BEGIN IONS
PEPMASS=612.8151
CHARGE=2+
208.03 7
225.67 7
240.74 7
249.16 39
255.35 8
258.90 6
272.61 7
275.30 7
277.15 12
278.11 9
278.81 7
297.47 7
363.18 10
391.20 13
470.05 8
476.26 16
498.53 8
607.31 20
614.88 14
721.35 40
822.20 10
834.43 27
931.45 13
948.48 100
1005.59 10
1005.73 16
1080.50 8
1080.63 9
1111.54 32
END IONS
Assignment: IYNLNMIGMR
Est. probability: 0.99
Mods: none
Calculated mass: 1223.6155 Da
Precursor mass error: +0.1 ppm
Share of listed intensity explained: 70%
Backbone bonds with an ion: 7 of 9
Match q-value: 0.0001
Source protein: Midasin (MDN1, Q12019)
Organism: Saccharomyces cerevisiae
Precursor neutral mass: 1223.616 Da
Residues whose order the peaks leave open: G8-R10
Fragment matches: a2 249.16, b2 277.15, internal YN 278.11, y3 363.18, b3 391.20, y4 476.26, y5 607.31, y6 721.35, y7 834.43, y8-NH3 931.45, y8 948.48, y9 1111.54

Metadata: Organism: Saccharomyces cerevisiae. Sample conditions: material: affinity pull-down eluate. Digested with trypsin. Measured on Orbitrap Fusion Lumos. Multiply charged fragments may be listed at their singly charged m/z, since the data were charge-deconvoluted.